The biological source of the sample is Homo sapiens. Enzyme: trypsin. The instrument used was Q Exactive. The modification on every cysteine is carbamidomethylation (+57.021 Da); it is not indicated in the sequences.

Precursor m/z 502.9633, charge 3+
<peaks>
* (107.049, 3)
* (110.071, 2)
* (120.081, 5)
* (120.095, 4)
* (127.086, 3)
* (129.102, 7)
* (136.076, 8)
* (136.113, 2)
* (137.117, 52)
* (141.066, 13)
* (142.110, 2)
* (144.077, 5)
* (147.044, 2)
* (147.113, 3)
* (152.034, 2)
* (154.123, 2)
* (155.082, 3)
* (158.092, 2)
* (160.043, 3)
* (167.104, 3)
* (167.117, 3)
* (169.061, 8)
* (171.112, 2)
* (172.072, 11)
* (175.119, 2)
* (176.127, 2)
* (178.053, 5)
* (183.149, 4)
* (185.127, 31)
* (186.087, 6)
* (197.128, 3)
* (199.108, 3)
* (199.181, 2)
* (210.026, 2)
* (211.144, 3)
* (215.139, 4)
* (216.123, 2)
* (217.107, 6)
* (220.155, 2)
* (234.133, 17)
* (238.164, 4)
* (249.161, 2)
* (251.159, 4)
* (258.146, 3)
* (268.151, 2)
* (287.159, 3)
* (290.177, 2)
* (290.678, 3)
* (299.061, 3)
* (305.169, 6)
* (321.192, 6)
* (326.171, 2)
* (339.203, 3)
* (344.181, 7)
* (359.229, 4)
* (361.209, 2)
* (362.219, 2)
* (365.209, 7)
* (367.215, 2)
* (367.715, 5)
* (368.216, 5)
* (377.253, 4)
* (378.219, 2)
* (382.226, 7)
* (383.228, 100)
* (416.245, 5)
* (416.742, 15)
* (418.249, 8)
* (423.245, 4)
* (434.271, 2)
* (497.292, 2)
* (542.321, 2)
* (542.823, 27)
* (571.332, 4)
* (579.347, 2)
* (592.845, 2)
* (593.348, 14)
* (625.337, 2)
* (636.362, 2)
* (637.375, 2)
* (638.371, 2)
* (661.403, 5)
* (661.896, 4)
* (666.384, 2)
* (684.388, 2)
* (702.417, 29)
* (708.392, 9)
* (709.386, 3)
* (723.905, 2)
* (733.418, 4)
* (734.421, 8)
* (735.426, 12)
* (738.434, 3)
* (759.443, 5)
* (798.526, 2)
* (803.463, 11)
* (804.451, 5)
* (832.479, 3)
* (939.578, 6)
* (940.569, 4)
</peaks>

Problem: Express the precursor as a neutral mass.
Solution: In daltons, 1505.868, from (m/z − 1.00728) × 3.

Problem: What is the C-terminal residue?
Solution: R (arginine).

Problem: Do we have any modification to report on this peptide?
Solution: Yes. Mods: a heavy SILAC label on K3, a heavy SILAC label on R7 and a heavy SILAC label on R13.

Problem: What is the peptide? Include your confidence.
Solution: ANK[Label:13C(6)15N(2)]TPLR[Label:13C(6)15N(4)]PLDPTR[Label:13C(6)15N(4)]
ID confidence: firm, 99%

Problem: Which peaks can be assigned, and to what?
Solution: 185.127 = y_1 +R[Label:13C(6)15N(4)], 383.228 = y_3 +PT, 708.392 = y_6 +PLD, 542.823 = y_9++ +PLR[Label:13C(6)15N(4)], 593.348 = y_10++ +T, 661.403 = y_11++ +K[Label:13C(6)15N(2)], 186.087 = b_2 +AN, 423.245 = b_4 +K[Label:13C(6)15N(2)]T, 167.117 = y_1-H2O, 169.061 = b_2-NH3, 305.169 = b_3-NH3, 158.092 = a_2, 497.292 = precursor-NH3+++, 326.171 = internal-PLD, 377.253 = internal-PLR[Label:13C(6)15N(4)], 702.417 = internal-PLR[Label:13C(6)15N(4)]PLD

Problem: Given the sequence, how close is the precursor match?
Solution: Expected m/z 502.9630; deviation +0.5 ppm.

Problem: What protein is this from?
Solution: Eukaryotic translation initiation factor 4 gamma 1 (EIF4G1, Q04637), residues 644 to 656.

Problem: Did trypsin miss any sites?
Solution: No site was missed.